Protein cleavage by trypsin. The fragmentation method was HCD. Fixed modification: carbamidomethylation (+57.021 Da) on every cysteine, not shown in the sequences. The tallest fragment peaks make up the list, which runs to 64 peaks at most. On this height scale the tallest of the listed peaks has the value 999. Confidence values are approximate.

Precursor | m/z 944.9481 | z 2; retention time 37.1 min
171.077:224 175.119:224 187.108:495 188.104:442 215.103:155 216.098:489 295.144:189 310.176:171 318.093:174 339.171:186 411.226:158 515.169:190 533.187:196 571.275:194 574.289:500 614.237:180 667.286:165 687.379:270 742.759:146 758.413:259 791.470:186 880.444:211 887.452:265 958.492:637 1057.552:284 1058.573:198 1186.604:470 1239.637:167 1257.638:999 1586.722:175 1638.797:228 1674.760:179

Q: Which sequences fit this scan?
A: NTSDDVAEVAEALYTYK
Match confidence: high
Other candidates: -

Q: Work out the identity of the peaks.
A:
| m/z | ion |
|---|---|
| 187.108 | DV-CO internal |
| 188.104 | a2 |
| 215.103 | DV internal |
| 216.098 | b2 |
| 310.176 | y2 |
| 318.093 | SDD internal |
| 411.226 | y3 |
| 515.169 | b5-H2O |
| 533.187 | b5 |
| 574.289 | y4 |
| 614.237 | b6-H2O |
| 687.379 | y5 |
| 758.413 | y6 |
| 887.452 | y7 |
| 958.492 | y8 |
| 1057.552 | y9 |
| 1186.604 | y10 |
| 1239.637 | y11-H2O |
| 1257.638 | y11 |